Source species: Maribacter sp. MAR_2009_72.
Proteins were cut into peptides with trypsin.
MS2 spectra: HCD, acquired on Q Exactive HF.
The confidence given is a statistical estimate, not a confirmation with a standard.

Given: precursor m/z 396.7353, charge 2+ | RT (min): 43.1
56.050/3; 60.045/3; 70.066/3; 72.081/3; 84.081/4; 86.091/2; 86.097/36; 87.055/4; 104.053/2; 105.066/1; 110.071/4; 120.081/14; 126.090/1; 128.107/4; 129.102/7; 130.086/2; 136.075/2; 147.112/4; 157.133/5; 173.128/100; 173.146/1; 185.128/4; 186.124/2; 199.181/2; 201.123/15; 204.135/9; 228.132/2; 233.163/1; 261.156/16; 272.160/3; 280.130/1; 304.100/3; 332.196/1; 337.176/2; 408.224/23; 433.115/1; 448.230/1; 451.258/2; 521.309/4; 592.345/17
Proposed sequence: SIAIFGGK, probability 99%
PTMs: none; Formula: C37H61N9O10; Calculated mass: 791.4541 Da; Precursor error: +2.4 ppm; Intensity explained: 86%; Cleavages seen: 6 of 7
What each peak is: 60.045 = a1, 84.081 = immonium K-NH3, 86.097 = immonium L/I, 120.081 = immonium F, 129.102 = y1-H2O, 130.086 = y1-NH3, 147.112 = y1, 157.133 = internal-IA-CO, 173.128 = a2, 185.128 = internal-IA, 186.124 = y2-H2O, 201.123 = b2, 204.135 = y2, 261.156 = y3, 272.160 = b3, 332.196 = internal-AIF, 408.224 = y4, 521.309 = y5, 592.345 = y6